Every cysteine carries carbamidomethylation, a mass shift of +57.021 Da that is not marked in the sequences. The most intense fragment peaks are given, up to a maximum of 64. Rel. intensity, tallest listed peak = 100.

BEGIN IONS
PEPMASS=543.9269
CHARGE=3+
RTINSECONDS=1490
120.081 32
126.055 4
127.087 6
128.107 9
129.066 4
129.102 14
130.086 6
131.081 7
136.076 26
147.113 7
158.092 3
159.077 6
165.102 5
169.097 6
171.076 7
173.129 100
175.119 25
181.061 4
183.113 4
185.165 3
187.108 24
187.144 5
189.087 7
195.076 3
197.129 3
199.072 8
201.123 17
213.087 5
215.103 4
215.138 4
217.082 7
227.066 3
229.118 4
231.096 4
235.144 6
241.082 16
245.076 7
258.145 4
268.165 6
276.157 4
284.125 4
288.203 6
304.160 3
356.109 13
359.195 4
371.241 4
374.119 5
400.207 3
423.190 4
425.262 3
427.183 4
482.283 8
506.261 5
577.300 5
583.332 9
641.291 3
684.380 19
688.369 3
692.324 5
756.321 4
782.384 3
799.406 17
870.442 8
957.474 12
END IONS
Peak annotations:
ion	m/z
y1	175.12
y2	288.20
y3	425.26
y4	482.28
y5	583.33
y6	684.38
y7	799.41
y7++	400.21
y8	870.44
y9	957.47
b2	201.12
y1-NH3	158.09
y7-NH3	782.38
b2-H2O	183.11
a2	173.13
int. SA-CO	131.08
int. SA	159.08
int. VS-H2O	169.10
int. VS	187.11
int. N[Deamidated]T-CO	189.09
int. N[Deamidated]T-H2O	199.07
int. DV	215.10
int. N[Deamidated]T	217.08
int. ED-H2O	227.07
int. ED	245.08
int. VSA	258.15
int. EED-H2O	356.11
int. EED	374.12
Best hit: SIEEDVSAN[Deamidated]TTGHLR
Estimated probability: 99%
Also possible: none
PTMs: deamidation on N9; Molecular formula: C66H108N20O28; Mass error: -3.3 ppm; Intensity explained: 59%; Residues whose order the peaks leave open: S1-I2, E3-V6

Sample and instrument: The sample was digested using trypsin. Which fragmentation method? HCD.